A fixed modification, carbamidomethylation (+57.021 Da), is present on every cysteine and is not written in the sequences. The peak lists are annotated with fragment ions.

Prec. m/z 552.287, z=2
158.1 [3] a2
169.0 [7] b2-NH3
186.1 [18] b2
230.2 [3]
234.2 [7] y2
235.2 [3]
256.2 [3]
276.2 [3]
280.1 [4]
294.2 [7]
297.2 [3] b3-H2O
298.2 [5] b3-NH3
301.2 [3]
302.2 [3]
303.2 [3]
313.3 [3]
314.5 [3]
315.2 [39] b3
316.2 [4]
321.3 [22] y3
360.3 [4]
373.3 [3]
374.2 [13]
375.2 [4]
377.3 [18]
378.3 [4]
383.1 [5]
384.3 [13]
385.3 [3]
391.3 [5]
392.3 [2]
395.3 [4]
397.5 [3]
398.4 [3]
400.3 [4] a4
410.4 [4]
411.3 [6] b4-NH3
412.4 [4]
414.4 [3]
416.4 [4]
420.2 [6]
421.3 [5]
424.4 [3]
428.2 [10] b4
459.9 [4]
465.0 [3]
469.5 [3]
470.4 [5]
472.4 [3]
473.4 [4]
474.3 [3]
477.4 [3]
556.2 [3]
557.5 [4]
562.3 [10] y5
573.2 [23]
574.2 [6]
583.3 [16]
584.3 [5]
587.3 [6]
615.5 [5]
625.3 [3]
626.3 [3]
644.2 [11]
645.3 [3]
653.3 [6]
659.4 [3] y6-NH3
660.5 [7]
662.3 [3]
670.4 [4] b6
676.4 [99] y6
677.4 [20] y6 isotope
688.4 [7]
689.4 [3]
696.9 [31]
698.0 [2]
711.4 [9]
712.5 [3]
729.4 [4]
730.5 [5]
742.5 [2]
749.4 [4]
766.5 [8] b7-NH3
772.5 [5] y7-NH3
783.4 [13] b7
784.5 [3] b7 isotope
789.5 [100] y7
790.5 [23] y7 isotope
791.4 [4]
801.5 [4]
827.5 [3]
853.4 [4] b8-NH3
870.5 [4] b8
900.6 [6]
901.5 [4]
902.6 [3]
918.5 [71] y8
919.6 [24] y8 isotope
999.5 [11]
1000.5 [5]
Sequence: NAEINQLSSK
Confidence: 0.99
Modified residues: none
Molecular formula: C45H78N14O18
Calculated monoisotopic mass: 1102.5619 Da
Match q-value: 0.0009
Species: Bdellovibrio bacteriovorus
Observed mass: 1102.559 Da

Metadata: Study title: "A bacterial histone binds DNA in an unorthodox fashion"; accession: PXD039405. Conditions of this sample: organism: Bdellovibrio bacteriovorus; material: cells; extract: sucrose gradient top fraction (soluble cytosolic proteins); method: LTQ Orbitrap Velos, CID, 120 min stepped gradient. Proteins were subjected to digestion with trypsin. The method of fragmentation was CID. The fragment scans are low resolution (about ±0.5 m/z).